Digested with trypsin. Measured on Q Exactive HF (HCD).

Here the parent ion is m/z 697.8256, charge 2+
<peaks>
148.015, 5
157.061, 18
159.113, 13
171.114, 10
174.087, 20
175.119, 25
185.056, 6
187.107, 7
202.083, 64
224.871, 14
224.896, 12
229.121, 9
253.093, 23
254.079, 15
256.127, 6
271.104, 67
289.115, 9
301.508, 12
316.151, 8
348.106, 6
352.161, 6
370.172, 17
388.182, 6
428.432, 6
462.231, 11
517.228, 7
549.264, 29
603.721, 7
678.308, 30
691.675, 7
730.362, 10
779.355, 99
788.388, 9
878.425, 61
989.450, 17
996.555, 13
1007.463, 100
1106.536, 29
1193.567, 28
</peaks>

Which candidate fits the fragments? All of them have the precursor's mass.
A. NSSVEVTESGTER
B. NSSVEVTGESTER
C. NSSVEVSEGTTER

The answer is A.

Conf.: 99%
Assigned peaks: int(SV-28) at 159.11, a2 at 174.09, y1 at 175.12, b2-17 at 185.06, int(SV) at 187.11, b2 at 202.08, int(VE) at 229.12, b3-18 at 271.10, b3 at 289.12, int(SVE) at 316.15, b4-18 at 370.17, b4 at 388.18, y4 at 462.23, b5 at 517.23, y5 at 549.26, y6 at 678.31, y7 at 779.36, y8 at 878.43, y9-18 at 989.45, y9 at 1007.46, y10 at 1106.54, y11 at 1193.57